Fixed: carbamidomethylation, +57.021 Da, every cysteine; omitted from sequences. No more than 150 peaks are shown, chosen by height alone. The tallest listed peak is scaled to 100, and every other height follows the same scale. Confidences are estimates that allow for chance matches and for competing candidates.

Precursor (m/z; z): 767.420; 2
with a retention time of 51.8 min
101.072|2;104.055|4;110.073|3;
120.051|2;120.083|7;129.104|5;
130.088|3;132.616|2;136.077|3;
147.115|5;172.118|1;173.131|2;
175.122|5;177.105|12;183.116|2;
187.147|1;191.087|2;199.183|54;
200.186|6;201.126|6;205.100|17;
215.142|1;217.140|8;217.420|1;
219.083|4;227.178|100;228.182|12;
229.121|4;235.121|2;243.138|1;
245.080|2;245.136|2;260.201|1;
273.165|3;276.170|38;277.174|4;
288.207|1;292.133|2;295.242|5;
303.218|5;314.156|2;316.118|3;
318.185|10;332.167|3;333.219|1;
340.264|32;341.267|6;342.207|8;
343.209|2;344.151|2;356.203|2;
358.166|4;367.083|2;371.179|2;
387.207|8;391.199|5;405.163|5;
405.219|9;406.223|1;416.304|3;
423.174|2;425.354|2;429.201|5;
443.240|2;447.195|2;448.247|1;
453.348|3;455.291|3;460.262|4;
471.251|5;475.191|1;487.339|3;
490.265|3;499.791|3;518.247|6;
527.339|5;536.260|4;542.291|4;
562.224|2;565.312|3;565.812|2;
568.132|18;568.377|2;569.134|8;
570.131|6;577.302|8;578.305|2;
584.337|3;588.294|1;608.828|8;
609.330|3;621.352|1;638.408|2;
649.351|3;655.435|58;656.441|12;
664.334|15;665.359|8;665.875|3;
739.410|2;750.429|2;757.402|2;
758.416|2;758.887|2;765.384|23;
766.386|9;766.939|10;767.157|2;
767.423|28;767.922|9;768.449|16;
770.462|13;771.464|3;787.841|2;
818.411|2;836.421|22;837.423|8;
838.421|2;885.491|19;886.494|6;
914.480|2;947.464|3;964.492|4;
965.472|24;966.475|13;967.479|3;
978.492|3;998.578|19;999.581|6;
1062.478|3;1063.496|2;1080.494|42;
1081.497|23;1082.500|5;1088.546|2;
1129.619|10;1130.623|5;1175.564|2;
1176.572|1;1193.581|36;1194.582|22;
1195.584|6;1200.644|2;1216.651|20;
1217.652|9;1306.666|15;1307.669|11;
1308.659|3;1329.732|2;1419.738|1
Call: GFISMLDDPAAIRK (very high)
Mods: none | Molecular formula: C68H112N18O20S | Calculated monoisotopic mass: 1532.8021 Da | Intensity explained: 31% | Bond coverage: 11 of 13 | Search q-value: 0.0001 | Neutral mass: 1532.825 Da | Order taken from the database: G1-F2, P9-A10
Fragment ions: 147.115 y1 +K, 303.218 y2 +R, 416.304 y3 +I, 487.339 y4 +A, 655.435 y6 +PA, 770.462 y7 +D, 885.491 y8 +D, 998.578 y9 +L, 499.791 y9++, 1129.619 y10 +M, 565.312 y10++, 1216.651 y11 +S, 608.828 y11++, 1329.732 y12 +I, 205.100 b2 +GF, 318.185 b3 +I, 405.219 b4 +S, 536.260 b5 +M, 649.351 b6 +L, 129.104 y1-H2O, 130.088 y1-NH3, 638.408 y6-NH3, 387.207 b4-H2O, 518.247 b5-H2O, 177.105 a2, 621.352 a6, 758.416 prec-H2O++, 767.423 prec++, 314.156 int. ISM-H2O, 332.167 int. ISM, 344.151 int. LDD, 447.195 int. SMLD, 475.191 int. MLDD, 104.055 Imm-M, 120.083 Imm-F, 406.223 b4 13C, 565.812 y10++ 13C, 609.330 y11++ 13C, 656.441 y6 13C, 767.922 prec++ 13C, 771.464 y7 13C, 886.494 y8 13C, 999.581 y9 13C, 1130.623 y10 13C, 1217.652 y11 13C

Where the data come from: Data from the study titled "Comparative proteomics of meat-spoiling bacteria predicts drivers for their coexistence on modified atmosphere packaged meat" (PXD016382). Sample conditions: material: bacterial cells; medium: meat simulation medium; time: exponential growth phase. enzyme=trypsin. The instrument in this experiment was Q Exactive HF-X; ions were fragmented by HCD.